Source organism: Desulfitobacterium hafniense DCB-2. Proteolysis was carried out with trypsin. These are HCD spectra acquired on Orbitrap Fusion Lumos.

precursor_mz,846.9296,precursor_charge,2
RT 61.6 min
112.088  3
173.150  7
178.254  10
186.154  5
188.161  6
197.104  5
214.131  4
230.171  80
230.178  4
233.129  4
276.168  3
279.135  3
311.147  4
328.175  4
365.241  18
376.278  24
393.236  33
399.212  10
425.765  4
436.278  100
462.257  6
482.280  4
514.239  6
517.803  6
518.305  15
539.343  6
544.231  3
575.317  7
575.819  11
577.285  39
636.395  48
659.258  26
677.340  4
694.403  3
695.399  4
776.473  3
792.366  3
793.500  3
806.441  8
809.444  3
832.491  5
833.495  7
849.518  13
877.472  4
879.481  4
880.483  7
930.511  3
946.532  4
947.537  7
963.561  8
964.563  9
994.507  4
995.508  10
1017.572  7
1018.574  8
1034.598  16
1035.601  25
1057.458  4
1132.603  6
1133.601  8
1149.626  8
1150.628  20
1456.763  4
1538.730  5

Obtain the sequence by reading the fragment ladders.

Precursor m/z 846.9296, charge 2+, neutral mass 1691.845 Da.

y ions in order from the C-terminus, measured from water plus a proton (19.018):
y1 376.278: +357.260 = K(+229.16)
y2 539.343: +163.065 = Y
y3 636.395: +97.052 = P
y5 849.518: +213.123 = a gap that fits G + R, or N + V (order open)
y6 963.561: +114.043 = N
y7 1034.598: +71.037 = A
y8 1149.626: +115.028 = D
From the final y ion to the full peptide (MH+): 543.23 = a stretch that the mass alone does not identify

Series: b; read from: N-terminus; start: a proton (1.007):
b1 393.236: +392.229 = Y with the terminal +229.16
b2 544.231: +150.995 = C(+47.98)
b3 659.258: +115.027 = D
b ion 1057.458: +398.200 = a stretch that the mass alone does not identify
From the end of the b ladder to the whole peptide (MH+, less water): 617.38 = a stretch that the mass alone does not identify

These steps get as far as [TMT6plex]-YC[Trioxidation]DAN<gap 213.123>PYK[TMT6plex], leaving the gaps open.

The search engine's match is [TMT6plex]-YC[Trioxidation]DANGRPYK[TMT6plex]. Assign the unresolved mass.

213.123 = GR (calculated 213.123)
The whole peptide comes to 1691.834 Da, against 1691.845 measured.

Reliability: 90%
Ions assigned:
m/z 112.088: Imm-R-NH3
m/z 230.171: tag ion
m/z 328.175: int. NGR
m/z 365.241: a1
m/z 376.278: y1
m/z 393.236: b1
m/z 399.212: int. ANGR
m/z 482.280: y6++
m/z 517.803: y7++
m/z 539.343: y2
m/z 544.231: b2
m/z 575.317: y8++
m/z 636.395: y3
m/z 659.258: b3
m/z 832.491: y5-NH3
m/z 849.518: y5
m/z 946.532: y6-NH3
m/z 963.561: y6
m/z 964.563: y6 M+1
m/z 1017.572: y7-NH3
m/z 1018.574: y7-NH3 M+1
m/z 1034.598: y7
m/z 1057.458: b7
m/z 1132.603: y8-NH3
m/z 1133.601: y8-NH3 M+1
m/z 1149.626: y8